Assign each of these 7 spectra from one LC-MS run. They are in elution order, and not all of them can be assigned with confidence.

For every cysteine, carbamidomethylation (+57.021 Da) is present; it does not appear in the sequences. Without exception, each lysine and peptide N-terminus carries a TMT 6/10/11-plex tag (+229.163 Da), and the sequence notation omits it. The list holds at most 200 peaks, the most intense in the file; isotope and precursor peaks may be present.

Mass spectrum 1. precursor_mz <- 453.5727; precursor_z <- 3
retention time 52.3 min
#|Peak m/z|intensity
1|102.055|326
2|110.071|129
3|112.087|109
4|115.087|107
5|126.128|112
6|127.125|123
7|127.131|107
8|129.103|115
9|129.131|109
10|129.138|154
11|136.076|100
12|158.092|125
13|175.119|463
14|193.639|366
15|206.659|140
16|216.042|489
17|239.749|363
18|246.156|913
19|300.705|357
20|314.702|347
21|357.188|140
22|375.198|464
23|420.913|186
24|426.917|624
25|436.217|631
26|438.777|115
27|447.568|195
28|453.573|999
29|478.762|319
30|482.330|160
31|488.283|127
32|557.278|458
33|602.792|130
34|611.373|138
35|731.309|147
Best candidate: RIEY[Phospho]IEAR
Posterior probability: 0.99
Matched intensity: 76% | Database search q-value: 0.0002 | Protein's organism: Homo sapiens
Peak identities: E immonium (102.055) | R-NH3 immonium (112.087) | reporter (126.128) | reporter (127.125) | reporter (127.131) | reporter (129.131) | reporter (129.138) | Y immonium (136.076) | y1-NH3 (158.092) | y1 (175.119) | b1^2 (193.639) | Y(ph) immonium (216.042) | y2 (246.156) | b3^2 (314.702) | y3-H2O (357.188) | y3 (375.198) | prec-H3PO4^3 (420.913) | b4^2 (436.217) | prec-H2O^3 (447.568) | prec^3 (453.573) | b2-NH3 (482.330) | y4 (488.283) | b6^2 (557.278) | b3-NH3 (611.373) | y5 (731.309)

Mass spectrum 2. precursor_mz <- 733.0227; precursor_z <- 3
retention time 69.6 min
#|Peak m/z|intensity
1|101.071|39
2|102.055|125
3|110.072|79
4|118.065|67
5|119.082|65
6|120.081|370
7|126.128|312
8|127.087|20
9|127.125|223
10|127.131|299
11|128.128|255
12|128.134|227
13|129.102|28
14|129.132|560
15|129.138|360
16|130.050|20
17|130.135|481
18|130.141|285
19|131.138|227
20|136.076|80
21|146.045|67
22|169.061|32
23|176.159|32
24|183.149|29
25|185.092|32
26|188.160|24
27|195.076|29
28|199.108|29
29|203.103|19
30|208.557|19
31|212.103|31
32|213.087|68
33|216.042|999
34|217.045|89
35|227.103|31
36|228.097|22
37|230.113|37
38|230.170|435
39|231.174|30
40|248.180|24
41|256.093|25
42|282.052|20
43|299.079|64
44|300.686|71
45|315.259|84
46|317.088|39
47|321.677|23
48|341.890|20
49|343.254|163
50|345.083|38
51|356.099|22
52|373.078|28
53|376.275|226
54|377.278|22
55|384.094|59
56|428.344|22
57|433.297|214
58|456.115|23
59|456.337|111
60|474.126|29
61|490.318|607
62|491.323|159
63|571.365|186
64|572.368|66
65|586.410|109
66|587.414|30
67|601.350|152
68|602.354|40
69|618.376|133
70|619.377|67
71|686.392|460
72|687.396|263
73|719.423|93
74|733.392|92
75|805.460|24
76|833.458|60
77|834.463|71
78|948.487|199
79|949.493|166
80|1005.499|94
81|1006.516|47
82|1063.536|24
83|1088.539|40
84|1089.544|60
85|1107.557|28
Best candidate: LLDDFDGTY[Phospho]ETQGGK
Posterior probability: 0.75
Runners-up: LLDDFDGT[Phospho]YETQGGK (prob. 0.20)
Too few site-determining ions to place the modification firmly.
Protein's organism: Homo sapiens
Peak identities, taking the likeliest candidate: Q immonium (101.071) | E immonium (102.055) | F immonium (120.081) | reporter (126.128) | reporter (127.125) | reporter (127.131) | reporter (128.128) | reporter (128.134) | reporter (129.132) | reporter (129.138) | reporter (130.135) | reporter (130.141) | reporter (131.138) | Y immonium (136.076) | internal-TQ-H2O (212.103) | Y(ph) immonium (216.042) | Y(ph) immonium 13C (217.045) | internal-TQ (230.113) | intact tag (230.170) | intact tag 13C (231.174) | a1 (315.259) | internal-TY[Phospho]-CO (317.088) | b1 (343.254) | internal-TY[Phospho] (345.083) | internal-Y[Phospho]E (373.078) | y1 (376.275) | y1 13C (377.278) | a2 (428.344) | y2 (433.297) | internal-TY[Phospho]E-H2O (456.115) | b2 (456.337) | internal-TY[Phospho]E (474.126) | y3 (490.318) | y3 13C (491.323) | b3 (571.365) | b3 13C (572.368) | y4-NH3 (601.350) | y4-NH3 13C (602.354) | y4 (618.376) | y4 13C (619.377) | b4 (686.392) | b4 13C (687.396) | y5 (719.423) | a5 (805.460) | b5 (833.458) | b6 (948.487) | b6 13C (949.493) | b7 (1005.499) | b8-H2O (1088.539)

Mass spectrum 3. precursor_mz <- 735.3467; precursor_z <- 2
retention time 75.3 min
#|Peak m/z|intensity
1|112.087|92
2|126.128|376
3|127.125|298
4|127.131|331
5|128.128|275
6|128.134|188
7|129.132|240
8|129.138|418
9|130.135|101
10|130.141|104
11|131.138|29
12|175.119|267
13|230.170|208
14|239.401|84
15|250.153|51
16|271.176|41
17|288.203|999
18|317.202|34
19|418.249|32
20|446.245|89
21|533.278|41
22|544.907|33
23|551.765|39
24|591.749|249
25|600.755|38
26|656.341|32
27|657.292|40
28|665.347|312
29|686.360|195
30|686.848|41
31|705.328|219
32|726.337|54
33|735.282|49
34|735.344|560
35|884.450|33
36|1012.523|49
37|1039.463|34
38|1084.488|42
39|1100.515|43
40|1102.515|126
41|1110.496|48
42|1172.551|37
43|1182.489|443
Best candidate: SACCPPS[Phospho]LLR
Posterior probability: 0.80
Runners-up: S[Phospho]ACCPPSLLR (prob. 0.10)
Too few site-determining ions to place the modification firmly.
Protein's organism: Homo sapiens
Peak identities, taking the likeliest candidate: R-NH3 immonium (112.087) | reporter (126.128) | reporter (127.125) | reporter (127.131) | reporter (128.128) | reporter (128.134) | reporter (129.132) | reporter (129.138) | reporter (130.135) | reporter (130.141) | reporter (131.138) | y1 (175.119) | intact tag (230.170) | y2-NH3 (271.176) | y2 (288.203) | b1 (317.202) | prec-H3PO4^2 (686.360) | prec-H2O^2 (726.337) | prec^2 (735.344) | b8 (1182.489)

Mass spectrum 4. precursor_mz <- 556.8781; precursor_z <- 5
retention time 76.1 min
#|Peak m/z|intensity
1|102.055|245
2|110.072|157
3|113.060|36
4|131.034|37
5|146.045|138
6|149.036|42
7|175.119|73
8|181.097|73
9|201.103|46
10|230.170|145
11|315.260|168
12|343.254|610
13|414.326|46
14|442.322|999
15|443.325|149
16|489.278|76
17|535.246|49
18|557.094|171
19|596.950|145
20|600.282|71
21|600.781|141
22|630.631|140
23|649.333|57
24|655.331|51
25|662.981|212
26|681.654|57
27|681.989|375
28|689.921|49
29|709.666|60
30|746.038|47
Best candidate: LVPTGPTHREPS[Phospho]PVRY[Phospho]DNLSR
Posterior probability: 0.50
Runners-up: LVPT[Phospho]GPTHREPSPVRY[Phospho]DNLSR (prob. 0.20); LVPTGPT[Phospho]HREPSPVRY[Phospho]DNLSR (prob. 0.10); something unlisted (prob. 0.20)
Too few site-determining ions to place the modification firmly.
Peak identities, taking the likeliest candidate: E immonium (102.055) | H immonium (110.072) | y1 (175.119) | intact tag (230.170) | a1 (315.260) | b1 (343.254) | a2 (414.326) | b2 (442.322) | b2 13C (443.325) | y4 (489.278) | y9^2 (600.282)

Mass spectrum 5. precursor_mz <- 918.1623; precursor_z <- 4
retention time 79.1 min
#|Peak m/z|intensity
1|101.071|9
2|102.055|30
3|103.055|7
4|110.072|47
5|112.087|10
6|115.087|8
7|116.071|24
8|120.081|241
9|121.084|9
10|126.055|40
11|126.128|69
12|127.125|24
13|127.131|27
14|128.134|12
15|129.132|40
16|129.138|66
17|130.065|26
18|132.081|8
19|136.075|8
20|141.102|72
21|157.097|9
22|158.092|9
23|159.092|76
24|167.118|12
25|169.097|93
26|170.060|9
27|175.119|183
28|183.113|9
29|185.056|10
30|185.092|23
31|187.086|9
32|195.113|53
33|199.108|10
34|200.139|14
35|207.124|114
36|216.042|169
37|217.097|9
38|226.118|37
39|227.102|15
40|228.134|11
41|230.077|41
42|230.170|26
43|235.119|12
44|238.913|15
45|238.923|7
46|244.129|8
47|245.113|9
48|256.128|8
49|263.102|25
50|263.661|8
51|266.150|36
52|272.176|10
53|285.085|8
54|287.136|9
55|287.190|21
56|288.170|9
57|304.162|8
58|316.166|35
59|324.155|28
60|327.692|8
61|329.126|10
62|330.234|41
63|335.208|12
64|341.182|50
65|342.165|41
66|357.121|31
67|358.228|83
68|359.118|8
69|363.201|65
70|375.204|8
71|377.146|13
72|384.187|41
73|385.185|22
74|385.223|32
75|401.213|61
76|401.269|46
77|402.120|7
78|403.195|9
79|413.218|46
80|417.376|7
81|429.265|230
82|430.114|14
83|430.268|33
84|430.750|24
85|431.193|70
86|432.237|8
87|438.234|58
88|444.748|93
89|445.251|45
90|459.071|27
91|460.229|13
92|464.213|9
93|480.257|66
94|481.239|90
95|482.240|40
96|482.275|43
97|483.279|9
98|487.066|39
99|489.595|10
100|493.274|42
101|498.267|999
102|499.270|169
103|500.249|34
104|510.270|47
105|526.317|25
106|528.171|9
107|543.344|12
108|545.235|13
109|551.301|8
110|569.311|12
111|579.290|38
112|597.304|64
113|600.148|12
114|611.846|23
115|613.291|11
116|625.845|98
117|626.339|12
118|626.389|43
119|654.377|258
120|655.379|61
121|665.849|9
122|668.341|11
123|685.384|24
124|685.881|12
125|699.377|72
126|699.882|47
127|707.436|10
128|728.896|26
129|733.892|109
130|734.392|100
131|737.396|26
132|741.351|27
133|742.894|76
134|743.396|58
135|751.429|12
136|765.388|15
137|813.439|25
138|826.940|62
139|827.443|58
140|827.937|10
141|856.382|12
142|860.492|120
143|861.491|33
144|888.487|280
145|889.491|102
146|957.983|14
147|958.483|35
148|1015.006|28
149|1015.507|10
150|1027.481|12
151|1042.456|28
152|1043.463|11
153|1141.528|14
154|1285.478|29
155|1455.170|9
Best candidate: ESGNALDY[Phospho]QEEAGRPLRETHHNDQDPEPR
Posterior probability: 0.80
Runners-up: something unlisted (prob. 0.20)
Peak identities: Q immonium (101.071) | E immonium (102.055) | H immonium (110.072) | R-NH3 immonium (112.087) | reporter (126.128) | reporter (127.125) | reporter (127.131) | reporter (128.134) | reporter (129.132) | reporter (129.138) | Y immonium (136.075) | y1-NH3 (158.092) | y1 (175.119) | Y(ph) immonium (216.042) | intact tag (230.170) | y2 (272.176) | internal-PEP (324.155) | internal-DQD (359.118) | y3-NH3 (384.187) | y3 (401.213) | y4-H2O (480.257) | y4-NH3 (481.239) | y4-NH3 13C (482.240) | y4 (498.267) | y4 13C (499.270) | y9-H2O^2 (545.235) | y5 (613.291) | internal-PLRETH (734.392) | y6 (741.351) | y7 (856.382) | y17^2 (1027.481)

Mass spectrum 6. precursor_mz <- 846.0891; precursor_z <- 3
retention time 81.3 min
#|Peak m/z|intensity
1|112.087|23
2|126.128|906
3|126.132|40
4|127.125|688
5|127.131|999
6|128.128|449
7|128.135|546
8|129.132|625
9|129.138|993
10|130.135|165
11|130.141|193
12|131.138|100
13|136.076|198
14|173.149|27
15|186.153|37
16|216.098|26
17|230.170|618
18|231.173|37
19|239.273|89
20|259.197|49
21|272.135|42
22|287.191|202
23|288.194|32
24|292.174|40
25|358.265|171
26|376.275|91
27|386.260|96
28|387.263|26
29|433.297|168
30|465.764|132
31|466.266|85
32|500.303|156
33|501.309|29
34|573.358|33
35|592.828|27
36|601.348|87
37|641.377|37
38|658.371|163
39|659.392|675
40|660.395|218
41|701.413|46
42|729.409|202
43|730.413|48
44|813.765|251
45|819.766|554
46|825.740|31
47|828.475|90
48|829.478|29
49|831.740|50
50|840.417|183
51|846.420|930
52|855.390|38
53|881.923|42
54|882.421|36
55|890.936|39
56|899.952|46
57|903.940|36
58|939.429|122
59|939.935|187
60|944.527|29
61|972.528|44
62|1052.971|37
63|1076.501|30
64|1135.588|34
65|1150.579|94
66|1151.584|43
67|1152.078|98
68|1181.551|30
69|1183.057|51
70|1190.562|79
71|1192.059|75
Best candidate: GVNTGAVGSYIY[Phospho]DRDPEGK
Posterior probability: 0.90
Runners-up: GVNTGAVGSY[Phospho]IYDRDPEGK (prob. 0.10)
Too few site-determining ions to place the modification firmly.
Matched intensity: 79% | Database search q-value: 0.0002 | Protein's organism: Homo sapiens
Peak identities, taking the likeliest candidate: R-NH3 immonium (112.087) | reporter (126.128) | reporter (126.132) | reporter (127.125) | reporter (127.131) | reporter (128.128) | reporter (128.135) | reporter (129.132) | reporter (129.138) | reporter (130.135) | reporter (130.141) | reporter (131.138) | Y immonium (136.076) | internal-NT (216.098) | intact tag (230.170) | intact tag 13C (231.173) | a1 (259.197) | internal-DR (272.135) | b1 (287.191) | b1 13C (288.194) | a2 (358.265) | y1 (376.275) | b2 (386.260) | b2 13C (387.263) | y2 (433.297) | y6^2 (465.764) | y6^2 13C (466.266) | b3 (500.303) | b3 13C (501.309) | a4 (573.358) | b4 (601.348) | y4-H2O (641.377) | b5 (658.371) | y4 (659.392) | y4 13C (660.395) | a6 (701.413) | b6 (729.409) | b6 13C (730.413) | b7 (828.475) | b7 13C (829.478) | prec-NH3^3 (840.417) | b14^2 (881.923) | b14^2 13C (882.421) | b15^2 (939.429) | y14^2 (939.935) | b9 (972.528) | b10 (1135.588)

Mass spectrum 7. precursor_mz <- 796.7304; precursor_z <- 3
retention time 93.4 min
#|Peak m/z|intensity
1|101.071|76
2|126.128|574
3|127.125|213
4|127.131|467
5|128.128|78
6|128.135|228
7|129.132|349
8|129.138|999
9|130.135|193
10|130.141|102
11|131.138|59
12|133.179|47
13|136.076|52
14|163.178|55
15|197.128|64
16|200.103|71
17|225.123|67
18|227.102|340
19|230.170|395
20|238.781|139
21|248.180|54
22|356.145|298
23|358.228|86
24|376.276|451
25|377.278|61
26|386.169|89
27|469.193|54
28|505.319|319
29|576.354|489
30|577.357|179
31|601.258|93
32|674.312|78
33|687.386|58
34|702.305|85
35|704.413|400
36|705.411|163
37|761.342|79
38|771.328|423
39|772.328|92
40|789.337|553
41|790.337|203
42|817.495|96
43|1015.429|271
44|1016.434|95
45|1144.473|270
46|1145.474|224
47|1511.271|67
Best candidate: QY[Phospho]TSPEEIDAQLQAEK
Posterior probability: 0.99
Matched intensity: 93% | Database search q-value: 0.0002 | Protein's organism: Homo sapiens
Peak identities: Q immonium (101.071) | reporter (126.128) | reporter (127.125) | reporter (127.131) | reporter (128.128) | reporter (128.135) | reporter (129.132) | reporter (129.138) | reporter (130.135) | reporter (130.141) | reporter (131.138) | Y immonium (136.076) | internal-AQ (200.103) | internal-PE (227.102) | intact tag (230.170) | internal-PEE (356.145) | b1 (358.228) | y1 (376.276) | y1 13C (377.278) | y2 (505.319) | y3 (576.354) | y3 13C (577.357) | b2 (601.258) | a3 (674.312) | b3 (702.305) | y4 (704.413) | y4 13C (705.411) | a4 (761.342) | b4-H2O (771.328) | b4-H2O 13C (772.328) | b4 (789.337) | b4 13C (790.337) | y5 (817.495) | b6 (1015.429) | b6 13C (1016.434) | b7 (1144.473) | b7 13C (1145.474)

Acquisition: Taxonomy: Homo sapiens. Tryptic digestion, phosphotyrosine immunoprecipitation followed by IMAC enrichment; label-free LC-MS/MS on a Q Exactive. The sample: material: epithelial cells; health: HER2-positive breast cancer; extract: phosphotyrosine immunoprecipitation and IMAC phosphopeptide enrichment. Peptides were generated by digestion with trypsin. The measurements used Q Exactive as the mass spectrometer and HCD for fragmentation.